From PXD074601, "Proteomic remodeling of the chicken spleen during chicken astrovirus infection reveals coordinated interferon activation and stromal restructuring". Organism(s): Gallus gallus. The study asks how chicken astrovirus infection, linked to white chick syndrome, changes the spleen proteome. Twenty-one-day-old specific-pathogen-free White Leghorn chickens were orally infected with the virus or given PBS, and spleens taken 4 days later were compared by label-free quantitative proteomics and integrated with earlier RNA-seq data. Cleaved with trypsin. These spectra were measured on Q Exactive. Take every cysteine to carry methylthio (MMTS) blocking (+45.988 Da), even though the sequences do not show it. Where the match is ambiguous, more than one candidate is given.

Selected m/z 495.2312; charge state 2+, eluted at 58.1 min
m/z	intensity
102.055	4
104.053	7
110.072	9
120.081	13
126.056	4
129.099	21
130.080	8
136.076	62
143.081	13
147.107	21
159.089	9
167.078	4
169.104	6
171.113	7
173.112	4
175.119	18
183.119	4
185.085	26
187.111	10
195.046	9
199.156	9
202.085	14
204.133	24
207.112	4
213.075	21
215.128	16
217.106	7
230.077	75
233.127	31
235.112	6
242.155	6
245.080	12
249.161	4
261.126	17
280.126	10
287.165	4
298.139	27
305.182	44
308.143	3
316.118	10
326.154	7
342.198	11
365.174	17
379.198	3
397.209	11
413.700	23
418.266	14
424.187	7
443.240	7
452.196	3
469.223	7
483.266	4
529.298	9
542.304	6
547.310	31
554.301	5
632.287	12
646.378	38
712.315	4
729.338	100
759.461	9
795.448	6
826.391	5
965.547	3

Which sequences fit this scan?
YPPYYMR
Chance of being right: 99%
Lower-ranked matches: none

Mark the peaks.
| m/z | ion |
|---|---|
| 729.338 | y5 |
| 136.076 | immonium Y |
| 233.127 | a2 |
| 413.700 | y6++ |
| 175.119 | y1 |
| 261.126 | b2 |
| 365.174 | y5++ |
| 632.287 | y4 |
| 469.223 | y3 |
| 104.053 | immonium M |
| 424.187 | internal PYY |
| 826.391 | y6 |
| 712.315 | y5-NH3 |
| 452.196 | y3-NH3 |

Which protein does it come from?
Y-box-binding protein 1 (YBX1, Q06066), residues 190 to 196; number of other genes with the same peptide: 1.

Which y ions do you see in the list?
y1, y3, y4, y5 and y6.